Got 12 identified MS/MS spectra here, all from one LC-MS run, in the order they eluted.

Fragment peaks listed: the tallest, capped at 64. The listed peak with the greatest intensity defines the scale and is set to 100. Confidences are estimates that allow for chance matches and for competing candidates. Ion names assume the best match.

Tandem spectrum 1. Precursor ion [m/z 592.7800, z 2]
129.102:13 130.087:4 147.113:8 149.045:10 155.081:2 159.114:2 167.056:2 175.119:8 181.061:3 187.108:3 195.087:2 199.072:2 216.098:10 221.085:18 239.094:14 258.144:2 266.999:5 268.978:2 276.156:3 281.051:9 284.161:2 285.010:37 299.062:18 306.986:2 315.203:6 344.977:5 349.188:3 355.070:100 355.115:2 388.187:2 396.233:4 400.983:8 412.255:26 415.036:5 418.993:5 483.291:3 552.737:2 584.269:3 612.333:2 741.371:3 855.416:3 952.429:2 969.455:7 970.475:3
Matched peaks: 147.113 y1 | 315.203 y3 | 412.255 y4 | 483.291 y5 | 612.333 y6 | 741.371 y7 | 855.416 y8 | 969.455 y9 | 216.098 b2 | 129.102 y1-H2O | 130.087 y1-NH3 | 952.429 y9-NH3 | 199.072 b2-NH3 | 584.269 precursor-NH3²⁺
Potential peptides: {"SQNNEEAPPAK": 0.99}
Monoisotopic mass: 1183.5469 Da
Precursor mass error: -1.3 ppm
Intensity explained: 24%
Order not fixed by the main ion series: S1-Q2, P9-A10

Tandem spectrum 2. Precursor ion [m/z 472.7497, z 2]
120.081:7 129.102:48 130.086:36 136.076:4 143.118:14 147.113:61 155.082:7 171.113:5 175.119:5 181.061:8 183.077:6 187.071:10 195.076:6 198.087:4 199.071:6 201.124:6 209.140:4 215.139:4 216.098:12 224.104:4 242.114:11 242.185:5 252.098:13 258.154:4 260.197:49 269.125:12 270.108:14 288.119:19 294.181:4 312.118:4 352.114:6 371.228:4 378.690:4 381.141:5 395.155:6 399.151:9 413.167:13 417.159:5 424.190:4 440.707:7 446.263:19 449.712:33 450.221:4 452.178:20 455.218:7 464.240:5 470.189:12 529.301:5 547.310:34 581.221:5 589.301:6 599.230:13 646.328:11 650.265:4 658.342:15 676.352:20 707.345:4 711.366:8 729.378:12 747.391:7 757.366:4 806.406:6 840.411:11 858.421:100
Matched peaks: 175.119 y1 | 589.301 y6 | 646.328 y7 | 171.113 b2 | 757.366 y8-NH3 | 378.690 y8-H2O²⁺ | 143.118 a2 | 464.240 precursor-NH3²⁺
Potential peptides: {"GLQGTAAGNR": 0.90}
Monoisotopic mass: 943.4835 Da
Precursor mass error: +1.4 ppm
Intensity explained: 7%
Order not fixed by the main ion series: G1-L2, T5-N9

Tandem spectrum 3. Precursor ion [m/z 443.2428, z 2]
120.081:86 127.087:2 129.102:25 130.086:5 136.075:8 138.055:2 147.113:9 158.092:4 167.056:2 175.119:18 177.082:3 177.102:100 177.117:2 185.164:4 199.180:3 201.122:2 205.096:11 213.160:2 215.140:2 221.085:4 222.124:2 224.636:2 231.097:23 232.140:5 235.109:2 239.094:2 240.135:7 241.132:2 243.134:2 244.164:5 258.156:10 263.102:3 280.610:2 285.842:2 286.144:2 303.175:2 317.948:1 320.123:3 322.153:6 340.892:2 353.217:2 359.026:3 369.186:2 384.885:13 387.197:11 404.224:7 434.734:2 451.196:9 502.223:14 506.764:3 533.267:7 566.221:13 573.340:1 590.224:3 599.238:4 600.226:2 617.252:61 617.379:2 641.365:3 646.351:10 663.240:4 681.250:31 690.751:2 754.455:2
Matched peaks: 175.119 y1 | 303.175 y2 | 404.224 y3 | 533.267 y4 | 646.351 y5 | 240.135 b2 | 353.217 b3 | 158.092 y1-NH3 | 387.197 y3-NH3 | 222.124 b2-H2O
Potential peptides: {"(-17.03)-QKLETQR": 0.90}
Monoisotopic mass: 884.4716 Da
Precursor mass error: -0.6 ppm
Intensity explained: 12%
Order not fixed by the main ion series: Q1-K2

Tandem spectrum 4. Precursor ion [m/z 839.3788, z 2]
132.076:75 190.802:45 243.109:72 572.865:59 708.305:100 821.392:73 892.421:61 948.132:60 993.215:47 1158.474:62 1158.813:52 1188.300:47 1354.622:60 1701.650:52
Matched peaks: 708.305 y6 | 821.392 y7 | 892.421 y8 | 243.109 b2
Potential peptides: {"NQQDAQTAINEM(+15.99)NGK": 0.90}
Monoisotopic mass: 1676.7424 Da
Precursor mass error: +0.4 ppm
Intensity explained: 35%
Order not fixed by the main ion series: N1-Q2, Q3-T7, N10-K15

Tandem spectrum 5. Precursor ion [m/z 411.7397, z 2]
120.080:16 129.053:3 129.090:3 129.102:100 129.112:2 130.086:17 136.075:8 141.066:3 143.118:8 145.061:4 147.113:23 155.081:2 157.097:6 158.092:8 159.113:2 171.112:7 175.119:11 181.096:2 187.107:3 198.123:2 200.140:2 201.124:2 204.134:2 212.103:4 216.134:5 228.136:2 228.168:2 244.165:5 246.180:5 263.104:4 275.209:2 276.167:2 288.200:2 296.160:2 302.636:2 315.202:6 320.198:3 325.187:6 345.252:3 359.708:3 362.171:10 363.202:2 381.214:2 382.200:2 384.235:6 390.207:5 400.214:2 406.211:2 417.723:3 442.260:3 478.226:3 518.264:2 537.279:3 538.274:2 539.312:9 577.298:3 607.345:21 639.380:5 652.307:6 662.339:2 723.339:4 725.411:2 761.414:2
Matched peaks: 147.113 y1 | 246.180 y2 | 345.252 y3 | 607.345 y5 | 216.134 b2 | 363.202 b3 | 478.226 b4 | 577.298 b5 | 129.102 y1-H2O | 130.086 y1-NH3 | 228.168 y2-H2O | 359.708 y6-NH3²⁺ | 198.123 b2-H2O | 362.171 internal FDV | 120.080 Imm-F
Potential peptides: {"SKFDVVK": 0.95}
Monoisotopic mass: 821.4647 Da
Precursor mass error: +0.2 ppm
Intensity explained: 54%
From protein: Mitochondrial import receptor subunit TOM7-1 (TOM7-1, Q9ASY8)
Order not fixed by the main ion series: S1-K2

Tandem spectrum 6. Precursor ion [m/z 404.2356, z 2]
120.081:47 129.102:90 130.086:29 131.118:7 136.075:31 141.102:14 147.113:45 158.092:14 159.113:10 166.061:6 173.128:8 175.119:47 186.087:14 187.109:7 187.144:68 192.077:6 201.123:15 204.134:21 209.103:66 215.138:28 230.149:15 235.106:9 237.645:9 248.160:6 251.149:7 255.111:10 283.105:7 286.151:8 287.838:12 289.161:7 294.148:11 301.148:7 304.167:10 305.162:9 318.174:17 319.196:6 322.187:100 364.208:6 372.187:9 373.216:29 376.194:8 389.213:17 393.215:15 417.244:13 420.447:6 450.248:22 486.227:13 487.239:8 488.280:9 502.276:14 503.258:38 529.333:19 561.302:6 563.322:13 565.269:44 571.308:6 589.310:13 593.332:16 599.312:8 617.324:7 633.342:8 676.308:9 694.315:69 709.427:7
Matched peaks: 147.113 y1 | 294.148 y2 | 393.215 y3 | 593.332 y5 | 215.138 b2 | 129.102 y1-H2O | 130.086 y1-NH3 | 230.149 y2-CH4SO | 529.333 y5-CH4SO | 187.144 a2
Potential peptides: {"TITVVM(+15.99)K": 0.95}
Monoisotopic mass: 806.4572 Da
Precursor mass error: -0.7 ppm
Intensity explained: 27%
From protein: (thale cress) hypothetical protein (At3g17020, A0A384KJY5)
Order not fixed by the main ion series: T1-I2, T3-V4

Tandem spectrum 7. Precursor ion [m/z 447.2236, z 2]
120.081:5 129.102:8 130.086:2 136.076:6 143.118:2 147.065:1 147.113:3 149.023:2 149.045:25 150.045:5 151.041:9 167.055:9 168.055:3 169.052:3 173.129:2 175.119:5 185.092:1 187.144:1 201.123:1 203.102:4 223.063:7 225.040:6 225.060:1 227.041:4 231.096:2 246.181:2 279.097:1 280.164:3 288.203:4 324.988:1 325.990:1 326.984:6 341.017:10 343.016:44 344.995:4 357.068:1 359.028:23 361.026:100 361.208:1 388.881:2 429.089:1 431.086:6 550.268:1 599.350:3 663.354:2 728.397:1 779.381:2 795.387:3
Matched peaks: 175.119 y1 | 288.203 y2 | 550.268 y4 | 663.354 y5 | 231.096 b2 | 599.350 y5-CH4SO | 728.397 y6-CH4SO | 203.102 a2
Potential peptides: {"TELM(+15.99)DLR": 0.90}
Monoisotopic mass: 892.4324 Da
Precursor mass error: +0.3 ppm
Intensity explained: 6%
From protein: Proteasome subunit beta type-1 (PBF1, P42742)
Order not fixed by the main ion series: T1-E2, M4-D5

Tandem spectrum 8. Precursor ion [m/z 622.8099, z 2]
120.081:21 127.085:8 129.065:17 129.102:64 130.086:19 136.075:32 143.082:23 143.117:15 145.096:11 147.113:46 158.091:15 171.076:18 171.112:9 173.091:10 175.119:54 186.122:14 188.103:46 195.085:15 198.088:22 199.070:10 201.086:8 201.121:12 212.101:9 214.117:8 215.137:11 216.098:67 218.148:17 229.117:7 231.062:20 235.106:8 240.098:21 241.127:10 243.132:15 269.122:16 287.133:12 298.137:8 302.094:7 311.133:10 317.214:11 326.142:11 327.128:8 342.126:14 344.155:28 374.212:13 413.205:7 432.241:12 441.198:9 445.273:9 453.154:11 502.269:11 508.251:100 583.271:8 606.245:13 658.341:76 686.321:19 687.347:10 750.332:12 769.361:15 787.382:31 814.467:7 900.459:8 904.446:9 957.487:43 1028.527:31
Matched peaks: 147.113 y1 | 218.148 y2 | 317.214 y3 | 432.241 y4 | 658.341 y6 | 787.382 y7 | 900.459 y8 | 957.487 y9 | 1028.527 y10 | 216.098 b2 | 287.133 b3 | 344.155 b4 | 129.102 y1-H2O | 130.086 y1-NH3 | 201.121 y2-NH3 | 769.361 y7-H2O | 198.088 b2-H2O | 199.070 b2-NH3 | 269.122 b3-H2O | 326.142 b4-H2O | 327.128 b4-NH3 | 188.103 a2 | 129.065 internal AG | 143.117 internal GI-CO | 145.096 internal TA-CO | 171.112 internal GI | 173.091 internal TA | 215.137 internal IE-CO | 243.132 internal IE | 342.126 internal PED | 441.198 internal PEDV
Potential peptides: {"NTAGIEPEDVAK selected as M+1": 0.90}
Monoisotopic mass: 1242.6092 Da
Intensity explained: 57%
Order not fixed by the main ion series: N1-T2, P7-E8

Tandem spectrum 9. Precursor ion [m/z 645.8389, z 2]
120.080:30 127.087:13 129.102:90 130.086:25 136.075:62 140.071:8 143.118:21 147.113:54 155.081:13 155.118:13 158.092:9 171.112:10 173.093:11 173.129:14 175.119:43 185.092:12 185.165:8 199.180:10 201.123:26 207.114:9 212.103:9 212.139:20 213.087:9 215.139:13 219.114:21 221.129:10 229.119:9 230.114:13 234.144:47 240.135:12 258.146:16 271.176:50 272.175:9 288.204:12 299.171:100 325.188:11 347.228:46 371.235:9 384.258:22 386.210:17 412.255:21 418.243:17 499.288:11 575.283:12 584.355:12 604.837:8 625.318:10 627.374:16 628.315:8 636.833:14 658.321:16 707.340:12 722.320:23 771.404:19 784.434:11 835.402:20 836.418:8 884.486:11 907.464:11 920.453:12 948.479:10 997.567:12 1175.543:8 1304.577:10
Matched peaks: 175.119 y1 | 272.175 y2 | 575.283 y5 | 722.320 y6 | 835.402 y7 | 948.479 y8 | 230.114 b2 | 158.092 y1-NH3 | 658.321 y6-CH4SO | 771.404 y7-CH4SO | 884.486 y8-CH4SO | 997.567 y9-CH4SO | 212.103 b2-H2O | 213.087 b2-NH3 | 325.188 b3-H2O | 636.833 precursor-H2O²⁺
Potential peptides: {"QTLLLM(+15.99)SDTPR": 0.90}
Monoisotopic mass: 1289.6649 Da
Precursor mass error: -1.3 ppm
Intensity explained: 19%
Order not fixed by the main ion series: Q1-T2, S7-T9

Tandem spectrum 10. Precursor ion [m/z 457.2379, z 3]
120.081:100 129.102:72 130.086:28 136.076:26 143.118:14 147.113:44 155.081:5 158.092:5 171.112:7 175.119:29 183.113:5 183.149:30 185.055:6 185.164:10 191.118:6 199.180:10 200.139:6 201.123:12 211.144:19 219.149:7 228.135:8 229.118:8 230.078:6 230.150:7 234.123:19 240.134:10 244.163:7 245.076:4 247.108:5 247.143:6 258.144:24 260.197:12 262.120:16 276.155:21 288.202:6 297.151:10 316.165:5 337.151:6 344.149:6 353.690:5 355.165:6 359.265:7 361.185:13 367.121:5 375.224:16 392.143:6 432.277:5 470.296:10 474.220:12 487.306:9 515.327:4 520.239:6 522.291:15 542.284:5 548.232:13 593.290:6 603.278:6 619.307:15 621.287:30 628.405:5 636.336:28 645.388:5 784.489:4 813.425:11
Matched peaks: 147.113 y1 | 276.155 y2 | 375.224 y3 | 522.291 y4 | 636.336 y5 | 230.150 b2 | 474.220 b4 | 621.287 b5 | 129.102 y1-H2O | 130.086 y1-NH3 | 258.144 y2-H2O | 619.307 y5-NH3 | 603.278 b5-H2O | 593.290 a5 | 361.185 internal NFV | 392.143 internal EDF | 520.239 internal KEDF | 120.081 Imm-F
Potential peptides: {"TKEDFINFVEK": 0.99}
Monoisotopic mass: 1368.6925 Da
Precursor mass error: -0.5 ppm
Intensity explained: 51%
Order not fixed by the main ion series: T1-K2, E3-D4

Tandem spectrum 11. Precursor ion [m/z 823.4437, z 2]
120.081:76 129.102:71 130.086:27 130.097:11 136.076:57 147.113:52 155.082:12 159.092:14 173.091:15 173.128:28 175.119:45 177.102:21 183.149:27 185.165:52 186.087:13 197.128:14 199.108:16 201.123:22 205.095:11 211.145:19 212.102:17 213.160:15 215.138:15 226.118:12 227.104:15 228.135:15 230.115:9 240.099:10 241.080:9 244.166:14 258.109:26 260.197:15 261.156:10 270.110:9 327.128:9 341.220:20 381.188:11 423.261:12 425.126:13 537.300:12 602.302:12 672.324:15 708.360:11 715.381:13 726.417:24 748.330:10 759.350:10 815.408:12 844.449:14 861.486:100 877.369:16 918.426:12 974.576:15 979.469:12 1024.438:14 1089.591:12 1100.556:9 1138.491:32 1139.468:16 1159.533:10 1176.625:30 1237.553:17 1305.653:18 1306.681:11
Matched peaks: 147.113 y1 | 260.197 y2 | 423.261 y3 | 537.300 y4 | 861.486 y7 | 974.576 y8 | 1089.591 y9 | 1176.625 y10 | 1305.653 y11 | 213.160 b2 | 341.220 b3 | 672.324 b6 | 129.102 y1-H2O | 130.086 y1-NH3 | 844.449 y7-NH3 | 708.360 y12-H2O²⁺ | 979.469 b9-NH3 | 185.165 a2 | 715.381 internal PNLNYL | 136.076 Imm-Y
Potential peptides: {"LVQESDIPNLNYLK": 0.99}
Monoisotopic mass: 1644.8723 Da
Precursor mass error: +0.3 ppm
Intensity explained: 43%
Order not fixed by the main ion series: L1-V2, P8-L10

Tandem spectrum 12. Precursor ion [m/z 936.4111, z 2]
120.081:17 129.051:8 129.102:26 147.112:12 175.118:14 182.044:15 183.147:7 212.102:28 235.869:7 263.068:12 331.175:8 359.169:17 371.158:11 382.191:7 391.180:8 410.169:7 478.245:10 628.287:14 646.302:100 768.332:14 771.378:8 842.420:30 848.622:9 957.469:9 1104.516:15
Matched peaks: 147.112 y1 | 391.180 y3 | 646.302 y6 | 842.420 y8 | 1104.516 y10 | 263.068 b2 | 129.102 y1-H2O | 628.287 y6-H2O | 212.102 internal PN | 359.169 internal PNF | 410.169 internal FFD | 768.332 internal PNFFFD | 120.081 Imm-F
Potential peptides: {"DM(+15.99)PNFFFDPVPGTDEK": 0.90}
Monoisotopic mass: 1870.8084 Da
Precursor mass error: -0.4 ppm
Intensity explained: 73%
From protein: Probable disease resistance protein At5g45510 (At5g45510, Q8VZC7)
Order not fixed by the main ion series: D1-M2, P3-F6, F7-D8, P9-V10, P11-T13, D14-E15

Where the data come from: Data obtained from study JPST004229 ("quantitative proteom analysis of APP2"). Sample organism: Arabidopsis thaliana. The study examines how Rubisco large subunit (RbcL) in Arabidopsis is processed at its N-terminus by chloroplast aminopeptidases (MetAP1C, AMPP2) and the acetyltransferase GNAT7. It asks how disrupting this pathway affects Rubisco assembly, stimulation and stability. This dataset is a quantitative proteome analysis related to AMPP2. Protease: trypsin. Measured on Orbitrap Exploris 480 (HCD).